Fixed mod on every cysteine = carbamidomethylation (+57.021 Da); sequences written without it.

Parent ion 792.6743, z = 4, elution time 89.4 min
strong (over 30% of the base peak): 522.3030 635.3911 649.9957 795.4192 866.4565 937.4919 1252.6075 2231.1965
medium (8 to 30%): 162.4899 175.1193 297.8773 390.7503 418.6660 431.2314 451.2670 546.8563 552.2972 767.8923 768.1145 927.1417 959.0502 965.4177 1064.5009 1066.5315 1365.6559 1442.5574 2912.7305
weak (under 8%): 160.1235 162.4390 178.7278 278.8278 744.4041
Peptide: NSKPIHTTILNPHVHLIGEEAACIAYIR, 90%
Calculated mass: 3166.6710 Da
Precursor error: -0.9 ppm
Intensity explained: 61%
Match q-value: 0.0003
Measured neutral mass: 3166.668 Da
Order taken from the database: N1-I17, G18-E19, Y26-I27
Explained peaks:
ion	m/z
y1	175.12
b8-18(2+)	431.23
y3	451.27
y4	522.30
y5	635.39
b20(3+)	744.40
y6	795.42
y7	866.46
y8	937.49
y9	1066.53
y11	1252.61
b20	2231.20

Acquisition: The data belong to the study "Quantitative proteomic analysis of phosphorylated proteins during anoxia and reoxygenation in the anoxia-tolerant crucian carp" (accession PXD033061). Source organism: Carassius carassius. Sample conditions: material: brain; extract: phosphopeptides (TiO2 enrichment). Protease: trypsin. Source instrument: Q Exactive.